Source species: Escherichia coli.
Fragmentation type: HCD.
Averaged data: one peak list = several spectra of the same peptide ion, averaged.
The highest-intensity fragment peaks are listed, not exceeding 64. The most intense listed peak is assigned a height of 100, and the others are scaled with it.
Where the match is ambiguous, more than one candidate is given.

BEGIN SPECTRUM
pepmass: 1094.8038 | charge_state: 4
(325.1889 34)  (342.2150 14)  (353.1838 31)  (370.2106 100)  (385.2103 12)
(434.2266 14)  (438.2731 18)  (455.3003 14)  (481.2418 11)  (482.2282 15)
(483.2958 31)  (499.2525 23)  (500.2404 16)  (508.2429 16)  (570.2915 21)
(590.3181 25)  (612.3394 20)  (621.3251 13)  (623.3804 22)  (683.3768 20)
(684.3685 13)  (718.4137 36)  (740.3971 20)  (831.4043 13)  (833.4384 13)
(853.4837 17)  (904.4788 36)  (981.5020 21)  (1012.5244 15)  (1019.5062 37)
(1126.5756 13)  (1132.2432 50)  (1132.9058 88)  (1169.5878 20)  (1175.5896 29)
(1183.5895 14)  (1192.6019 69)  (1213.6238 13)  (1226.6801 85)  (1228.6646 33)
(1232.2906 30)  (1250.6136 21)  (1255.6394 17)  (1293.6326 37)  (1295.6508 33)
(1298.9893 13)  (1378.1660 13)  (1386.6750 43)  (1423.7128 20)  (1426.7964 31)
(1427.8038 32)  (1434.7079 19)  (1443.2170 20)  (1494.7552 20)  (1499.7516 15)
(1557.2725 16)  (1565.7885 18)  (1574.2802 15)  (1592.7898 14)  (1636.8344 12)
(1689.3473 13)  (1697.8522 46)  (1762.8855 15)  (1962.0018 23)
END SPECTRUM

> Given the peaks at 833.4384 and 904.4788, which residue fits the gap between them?
The interval measures 71.0404 and matches alanine (A), residue mass 71.0371.

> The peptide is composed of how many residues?
Length: 42 residues.

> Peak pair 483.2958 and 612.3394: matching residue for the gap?
It works out to 129.0436, which fits glutamate (E) (residue mass 129.0426).

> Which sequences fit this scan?
1. GQIAIEAGLEPLADLLWSDPSHTPEVAAAQYIDADKGVADTK | confident

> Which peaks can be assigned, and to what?
a4: 342.2150
b4-17: 353.1838
b4: 370.2106
internal AIEA: 385.2103
y4: 434.2266
a5: 455.3003
b5: 483.2958
y6: 590.3181
b6: 612.3394
internal PLADLL: 623.3804
b7: 683.3768
b7 isotope: 684.3685
y7: 718.4137
b8: 740.3971
y8: 833.4384
b9: 853.4837
y9: 904.4788
y19^2+: 981.5020
y10: 1019.5062
y32^3+: 1132.2432
y23-18^2+: 1183.5895
y23^2+: 1192.6019
y36^3+: 1255.6394
y25^2+: 1293.6326
y12: 1295.6508
y26-17^2+: 1378.1660
y26^2+: 1386.6750
y13: 1423.7128
y27-17^2+: 1434.7079
y27^2+: 1443.2170
y14: 1494.7552
y28^2+: 1499.7516
y29^2+: 1557.2725
y15: 1565.7885
y30^2+: 1592.7898
y16: 1636.8344
y32-17^2+: 1689.3473
y32^2+: 1697.8522
y19: 1962.0018

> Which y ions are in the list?
y4, y6, y7, y8, y9, y10, y12, y13, y14, y15, y16, y19, y23, y25, y26, y27, y28, y29, y30, y32 and y36.